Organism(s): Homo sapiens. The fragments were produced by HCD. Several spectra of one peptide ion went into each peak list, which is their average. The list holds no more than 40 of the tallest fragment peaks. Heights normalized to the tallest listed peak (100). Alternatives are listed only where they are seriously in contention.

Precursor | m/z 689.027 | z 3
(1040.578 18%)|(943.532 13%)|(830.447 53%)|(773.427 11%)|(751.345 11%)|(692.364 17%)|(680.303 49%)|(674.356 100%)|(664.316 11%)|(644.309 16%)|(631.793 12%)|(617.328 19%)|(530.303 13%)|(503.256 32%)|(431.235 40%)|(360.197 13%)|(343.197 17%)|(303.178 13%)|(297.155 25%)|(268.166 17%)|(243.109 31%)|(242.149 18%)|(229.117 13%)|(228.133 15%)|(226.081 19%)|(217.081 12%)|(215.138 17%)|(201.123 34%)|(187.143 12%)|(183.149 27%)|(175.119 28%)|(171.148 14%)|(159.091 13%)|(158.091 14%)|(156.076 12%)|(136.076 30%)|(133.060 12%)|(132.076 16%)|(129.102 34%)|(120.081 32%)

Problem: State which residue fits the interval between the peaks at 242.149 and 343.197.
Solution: Here the gap is 101.048, a match for threonine (T) with its residue mass of 101.048.

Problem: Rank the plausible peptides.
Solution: LQTPAQAGEEPLGVGSVAAGGR (99%)

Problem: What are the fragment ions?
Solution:
175.119 → y_1
360.197 → y_4
431.235 → y_5
530.303 → y_6
617.328 → y_7
674.356 → y_8
773.427 → y_9
830.447 → y_10
943.532 → y_11
1040.578 → y_12
242.149 → b_2
343.197 → b_3
158.091 → y_1-17
692.364 → b_7-18
268.166 → internal PLG
297.155 → internal PAQ

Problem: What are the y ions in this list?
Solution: y1, y4, y5, y6, y7, y8, y9, y10, y11 and y12.

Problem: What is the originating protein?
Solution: Histidine--tRNA ligase, cytoplasmic (HARS1, P12081), residues 341 to 362.

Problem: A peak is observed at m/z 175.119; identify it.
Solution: For m/z 175.119, the assignment is y_1: the last residue (R), charge 1+.

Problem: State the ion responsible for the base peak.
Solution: At m/z 674.356 the ion is y_8, which denotes the last 8 residues (GSVAAGGR), charge 1+.